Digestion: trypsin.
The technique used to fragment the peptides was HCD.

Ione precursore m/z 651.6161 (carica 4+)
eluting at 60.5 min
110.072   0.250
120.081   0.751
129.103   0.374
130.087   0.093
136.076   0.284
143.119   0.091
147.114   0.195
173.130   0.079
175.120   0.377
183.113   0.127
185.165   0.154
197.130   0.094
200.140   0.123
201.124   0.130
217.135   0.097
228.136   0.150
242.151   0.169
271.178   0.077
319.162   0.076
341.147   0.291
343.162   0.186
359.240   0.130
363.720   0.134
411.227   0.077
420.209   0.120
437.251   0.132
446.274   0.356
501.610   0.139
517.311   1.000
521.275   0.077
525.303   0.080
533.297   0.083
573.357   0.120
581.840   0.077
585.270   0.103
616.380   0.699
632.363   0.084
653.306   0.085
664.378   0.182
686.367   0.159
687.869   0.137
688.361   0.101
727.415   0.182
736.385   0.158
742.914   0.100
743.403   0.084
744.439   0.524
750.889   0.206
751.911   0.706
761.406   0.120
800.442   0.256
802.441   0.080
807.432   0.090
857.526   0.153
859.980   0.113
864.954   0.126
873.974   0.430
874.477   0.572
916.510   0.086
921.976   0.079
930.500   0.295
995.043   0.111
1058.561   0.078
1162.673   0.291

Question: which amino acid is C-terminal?
Arginine, R.

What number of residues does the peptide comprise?
Residue count: 23.

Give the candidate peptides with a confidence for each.
KPPHIPEIHLPQDPFLQVASALR
How sure: high
Other possibilities: -

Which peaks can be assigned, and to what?
110.07 is immonium H; 120.08 is immonium F; 175.12 is y1; 200.14 is int. QV-CO; 228.14 is int. QV; 242.15 is int. LQ; 271.18 is y2-NH3; 341.15 is int. PQD; 359.24 is y3; 363.72 is y7-H2O(2+); 446.27 is y4; 501.61 is b13(3+); 517.31 is y5; 525.30 is b9(2+); 573.36 is b5; 581.84 is b10(2+); 585.27 is int. PQDPF; 616.38 is y6; 727.42 is y7-NH3; 742.91 is b13-H2O(2+); 743.40 is b13-NH3(2+); 744.44 is y7; 751.91 is b13(2+); 800.44 is b14(2+); 857.53 is y8; 873.97 is b15(2+); 874.48 is b15(2+) M+1; 1162.67 is b10

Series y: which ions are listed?
y1, y3, y4, y5, y6, y7 and y8.

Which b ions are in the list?
b5, b9, b10, b13, b14 and b15.